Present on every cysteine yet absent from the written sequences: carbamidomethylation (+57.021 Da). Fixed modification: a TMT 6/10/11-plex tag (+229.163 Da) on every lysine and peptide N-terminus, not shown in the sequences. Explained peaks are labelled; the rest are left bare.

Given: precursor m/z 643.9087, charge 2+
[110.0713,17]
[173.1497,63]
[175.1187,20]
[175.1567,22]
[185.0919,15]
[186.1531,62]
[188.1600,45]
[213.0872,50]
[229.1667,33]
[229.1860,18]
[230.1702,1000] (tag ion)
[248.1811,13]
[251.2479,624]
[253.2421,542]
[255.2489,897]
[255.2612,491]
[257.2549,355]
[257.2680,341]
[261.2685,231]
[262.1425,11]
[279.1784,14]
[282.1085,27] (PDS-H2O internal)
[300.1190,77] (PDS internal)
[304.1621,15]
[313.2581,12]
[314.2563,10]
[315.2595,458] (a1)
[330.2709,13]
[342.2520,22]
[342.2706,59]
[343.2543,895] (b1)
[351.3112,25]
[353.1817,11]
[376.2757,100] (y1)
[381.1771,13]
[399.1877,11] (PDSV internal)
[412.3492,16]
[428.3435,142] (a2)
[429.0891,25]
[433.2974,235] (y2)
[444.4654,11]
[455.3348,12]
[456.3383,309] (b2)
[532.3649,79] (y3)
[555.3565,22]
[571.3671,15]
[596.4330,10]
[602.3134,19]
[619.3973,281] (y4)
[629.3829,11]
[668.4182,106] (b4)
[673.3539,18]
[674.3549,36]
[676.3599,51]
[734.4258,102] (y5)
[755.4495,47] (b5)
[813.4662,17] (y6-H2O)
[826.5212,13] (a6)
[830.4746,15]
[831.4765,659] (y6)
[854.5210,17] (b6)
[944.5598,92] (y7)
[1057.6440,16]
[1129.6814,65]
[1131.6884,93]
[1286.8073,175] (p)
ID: LIPDSVGK
Est. probability: 0.99
Elemental formula: C53[13C]8H105N11[15N]2O16; Mass error: +1.3 ppm; Explained intensity: 52%; Cleavages seen: 7 of 7; Source protein: Small ribosomal subunit protein eS1 (RPS3A, A0A3Q2DBU0)

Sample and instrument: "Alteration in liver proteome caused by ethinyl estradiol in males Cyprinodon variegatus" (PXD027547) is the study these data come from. The biological material was derived from Cyprinodon variegatus. Recorded for this sample: run type: fraction series; material: liver; sex: male; TMT mix: 5 ethinyl estradiol 100 ng/L pools and 5 solvent control (DMSO) pools; time: 7 days exposure. Digestion of the proteins employed trypsin. Acquisition instrument: LTQ Orbitrap Elite.